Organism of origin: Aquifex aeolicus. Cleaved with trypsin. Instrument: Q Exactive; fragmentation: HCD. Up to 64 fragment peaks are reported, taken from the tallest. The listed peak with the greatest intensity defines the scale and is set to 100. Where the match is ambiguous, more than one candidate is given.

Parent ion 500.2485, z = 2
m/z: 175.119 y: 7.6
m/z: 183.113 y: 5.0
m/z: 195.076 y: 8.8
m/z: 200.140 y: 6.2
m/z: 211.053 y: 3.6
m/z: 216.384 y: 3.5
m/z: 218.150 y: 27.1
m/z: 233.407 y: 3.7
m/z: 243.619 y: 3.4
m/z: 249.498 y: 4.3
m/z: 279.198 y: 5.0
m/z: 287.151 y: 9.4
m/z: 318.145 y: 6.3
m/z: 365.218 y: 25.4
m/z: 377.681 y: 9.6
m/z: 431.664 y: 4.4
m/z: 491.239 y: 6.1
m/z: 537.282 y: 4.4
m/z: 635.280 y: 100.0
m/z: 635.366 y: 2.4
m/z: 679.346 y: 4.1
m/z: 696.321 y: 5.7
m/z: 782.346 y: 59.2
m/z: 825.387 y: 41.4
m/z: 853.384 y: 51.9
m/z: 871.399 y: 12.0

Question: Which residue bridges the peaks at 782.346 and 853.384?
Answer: The step is 71.038; alanine (A) has residue mass 71.037 and matches it.

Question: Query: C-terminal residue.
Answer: Lysine, i.e. K.

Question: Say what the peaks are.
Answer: 200.14 (y2-H2O), 218.15 (y2), 287.15 (b2-NH3), 318.15 (b5++), 365.22 (y3), 491.24 (p-H2O++), 635.28 (b5), 696.32 (y6), 782.35 (b6), 825.39 (a7), 853.38 (b7)

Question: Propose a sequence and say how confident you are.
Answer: FRSEDFAK
Posterior probability: 99%
Other contenders: none in contention

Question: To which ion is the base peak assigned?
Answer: m/z 635.280 is due to b5, that is, the first 5 residues (FRSED), charge 1+.

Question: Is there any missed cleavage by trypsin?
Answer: missed=1; after R2.

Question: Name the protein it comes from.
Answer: Phosphoglucomutase/phosphomannomutase (pmu, O66791), residues 90 to 97 (other genes whose proteins hold it: 1).

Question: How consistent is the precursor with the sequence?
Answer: The error is +0.3 ppm, given a calculated m/z of 500.2483.